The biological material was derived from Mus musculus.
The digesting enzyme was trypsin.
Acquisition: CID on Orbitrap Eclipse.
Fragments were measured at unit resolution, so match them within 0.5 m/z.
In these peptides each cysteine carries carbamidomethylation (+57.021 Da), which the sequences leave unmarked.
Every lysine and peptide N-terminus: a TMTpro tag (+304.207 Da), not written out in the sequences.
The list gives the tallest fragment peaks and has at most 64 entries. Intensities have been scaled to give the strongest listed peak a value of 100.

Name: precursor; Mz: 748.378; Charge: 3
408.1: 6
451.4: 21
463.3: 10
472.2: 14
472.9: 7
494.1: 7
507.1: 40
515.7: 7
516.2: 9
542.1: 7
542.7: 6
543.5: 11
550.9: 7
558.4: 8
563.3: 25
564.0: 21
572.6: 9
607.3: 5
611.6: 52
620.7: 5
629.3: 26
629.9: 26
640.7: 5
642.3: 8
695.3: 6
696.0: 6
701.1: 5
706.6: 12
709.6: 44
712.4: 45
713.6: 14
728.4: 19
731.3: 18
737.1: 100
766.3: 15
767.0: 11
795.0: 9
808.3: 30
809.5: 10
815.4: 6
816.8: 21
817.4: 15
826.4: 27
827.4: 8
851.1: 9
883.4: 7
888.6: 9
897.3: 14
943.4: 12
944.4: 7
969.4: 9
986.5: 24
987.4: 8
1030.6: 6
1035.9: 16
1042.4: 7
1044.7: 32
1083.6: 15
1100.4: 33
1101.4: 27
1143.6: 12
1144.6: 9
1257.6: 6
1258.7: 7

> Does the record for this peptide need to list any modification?
No reportable modification.

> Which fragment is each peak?
y1 = 451.4, y2 = 611.6, y3 = 712.4, y4 = 826.4, y5 = 986.5, y6 = 1100.4, y6^2 = 550.9, y7^2 = 607.3, y12^2 = 851.1, b2 = 543.5, b4 = 728.4, b5 = 815.4, b6 = 943.4, b7 = 1030.6, b7^2 = 516.2, b8 = 1143.6, b8^2 = 572.6, b9 = 1257.6, b9^2 = 629.3, b10^2 = 709.6, b11^2 = 766.3, b12^2 = 816.8, b13^2 = 897.3, y3-17 = 695.3, y6-17 = 1083.6, b7-18^2 = 507.1, b8-18^2 = 563.3, y3 M+1 = 713.6, y4 M+1 = 827.4, b6 M+1 = 944.4, y5 M+1 = 987.4, y6 M+1 = 1101.4, b8 M+1 = 1144.6

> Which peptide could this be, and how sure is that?
THGQSQSINCNTCK - 99%